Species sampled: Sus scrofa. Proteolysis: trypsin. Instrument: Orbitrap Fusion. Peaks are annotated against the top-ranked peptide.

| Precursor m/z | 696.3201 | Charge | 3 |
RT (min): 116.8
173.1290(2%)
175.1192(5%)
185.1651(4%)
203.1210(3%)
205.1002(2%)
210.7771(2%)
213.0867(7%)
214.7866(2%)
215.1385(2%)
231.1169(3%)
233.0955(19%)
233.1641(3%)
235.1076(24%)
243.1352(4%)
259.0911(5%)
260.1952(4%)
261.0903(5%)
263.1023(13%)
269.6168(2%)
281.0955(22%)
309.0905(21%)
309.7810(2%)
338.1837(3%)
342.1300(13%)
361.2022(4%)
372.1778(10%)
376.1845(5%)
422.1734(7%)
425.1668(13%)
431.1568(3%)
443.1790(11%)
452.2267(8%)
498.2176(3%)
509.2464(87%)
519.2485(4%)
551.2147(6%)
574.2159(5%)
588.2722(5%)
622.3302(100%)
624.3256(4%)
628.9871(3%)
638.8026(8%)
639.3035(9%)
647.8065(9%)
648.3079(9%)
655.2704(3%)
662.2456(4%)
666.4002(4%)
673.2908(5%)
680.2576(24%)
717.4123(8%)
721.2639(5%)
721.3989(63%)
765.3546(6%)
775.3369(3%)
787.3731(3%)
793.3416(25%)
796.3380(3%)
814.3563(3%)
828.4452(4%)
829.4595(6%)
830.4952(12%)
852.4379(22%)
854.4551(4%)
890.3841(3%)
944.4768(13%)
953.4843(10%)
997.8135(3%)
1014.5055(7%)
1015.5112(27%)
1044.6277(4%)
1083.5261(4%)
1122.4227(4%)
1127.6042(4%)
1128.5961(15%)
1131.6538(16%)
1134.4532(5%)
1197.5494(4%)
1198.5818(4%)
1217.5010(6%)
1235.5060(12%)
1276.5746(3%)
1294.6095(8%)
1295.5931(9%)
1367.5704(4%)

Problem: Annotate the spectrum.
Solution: y_1 +R at 175.1192, y_2 +Y at 338.1837, y_3 +N at 452.2267, y_4 +G at 509.2464, y_5 +I at 622.3302, y_6 +V at 721.3989, y_6(2+) at 361.2022, y_7 +M at 852.4379, y_8 +T at 953.4843, y_10 +DE at 1197.5494, y_11 +P at 1294.6095, y_11(2+) at 647.8065, b_2 +C(+58.01)F at 309.0905, b_3 +I at 422.1734, b_4 +E at 551.2147, b_5 +E at 680.2576, b_6 +I at 793.3416, b_7 +P at 890.3841, b_9 +DE at 1134.4532, b_10 +T at 1235.5060, y_11-H2O(2+) at 638.8026, b_5-H2O at 662.2456, b_6-H2O at 775.3369, b_10-H2O at 1217.5010, a_2 at 281.0955, int(MV-CO) at 203.1210, int(TM-CO) at 205.1002, int(PD) at 213.0867, int(IE-CO) at 215.1385, int(MV) at 231.1169, int(TM) at 233.0955, int(IE) at 243.1352, int(EE) at 259.0911, int(PDE) at 342.1300, int(IEE) at 372.1778, int(PDET) at 443.1790, int(PDETM) at 574.2159, y_11-H2O(2+) M+1 at 639.3035, y_11(2+) M+1 at 648.3079

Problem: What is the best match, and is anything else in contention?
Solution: C(+58.01)FIEEIPDETMVIGNYR - confident
Probably mixed in: C(+58.01)VSTLLDLIQTK (2+, m/z 696.38): b_2 at 261.0903, y_6 at 717.4123, y_7 at 830.4952, y_9 at 1044.6277, y_10 at 1131.6538